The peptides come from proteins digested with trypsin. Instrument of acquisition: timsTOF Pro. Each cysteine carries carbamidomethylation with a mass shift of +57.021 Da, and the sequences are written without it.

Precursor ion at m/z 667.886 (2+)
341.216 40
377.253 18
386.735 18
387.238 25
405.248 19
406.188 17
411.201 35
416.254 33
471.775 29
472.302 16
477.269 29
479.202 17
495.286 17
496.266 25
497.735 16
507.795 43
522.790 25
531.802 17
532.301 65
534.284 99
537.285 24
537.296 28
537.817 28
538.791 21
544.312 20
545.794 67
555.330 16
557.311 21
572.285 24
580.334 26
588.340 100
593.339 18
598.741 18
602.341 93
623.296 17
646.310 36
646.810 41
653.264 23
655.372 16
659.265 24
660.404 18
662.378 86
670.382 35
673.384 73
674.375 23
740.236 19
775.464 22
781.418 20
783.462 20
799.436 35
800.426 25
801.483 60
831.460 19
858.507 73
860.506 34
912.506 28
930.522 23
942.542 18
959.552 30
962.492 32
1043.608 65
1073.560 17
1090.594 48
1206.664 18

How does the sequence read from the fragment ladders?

Precursor (2+) at m/z 667.886: neutral mass 1333.757 Da.

y ions read from the C-terminal end; the starting point is water plus a proton (19.018):
y? 477.269: +458.251 = a gap (residues unknown)
y? 673.384: +196.115 = a gap, perhaps P + V
y? 801.483: +128.099 = K
y? 930.522: +129.039 = E
y? 1043.608: +113.086 = L/I
y? 1206.664: +163.056 = Y
From: last y ion; to: whole peptide (MH+); difference: 128.10 = K

b ions read from the N-terminal end; the starting point is a proton (1.007):
b? 405.248: +404.241 = a gap (residues unknown)
b? 534.284: +129.036 = E
b? 662.378: +128.094 = K
b? 858.507: +196.129 = a gap, perhaps P + V
b? 959.552: +101.045 = T
b? 1090.594: +131.042 = M
Difference between MH+ less water and the last b ion: 226.16 = a mass that would fit L/I + L/I

Reading, N- to C-terminus: KYLEK{196.129}TM{226.16} (unresolved stretches are given as masses). I and L are not distinguished.

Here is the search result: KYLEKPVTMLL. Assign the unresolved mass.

PV accounts for the 196.129 gap (calc. 196.121).
LL accounts for the 226.16 gap (calc. 226.168).
Its calculated mass is 1333.768 Da, and the precursor gives 1333.757.

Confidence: secure, 99%
Peak assignments: 377.253: a3; 387.238: b3-H2O; 405.248: b3; 471.775: b8-NH3++; 477.269: y4; 534.284: b4; 537.285: b9-NH3++; 545.794: b9++; 593.339: b10-H2O++; 602.341: b10++; 655.372: y6-H2O; 662.378: b5; 673.384: y6; 783.462: y7-H2O; 801.483: y7; 858.507: b7; 912.506: y8-H2O; 930.522: y8; 942.542: b8-NH3; 959.552: b8; 1043.608: y9; 1073.560: b9-NH3; 1090.594: b9; 1206.664: y10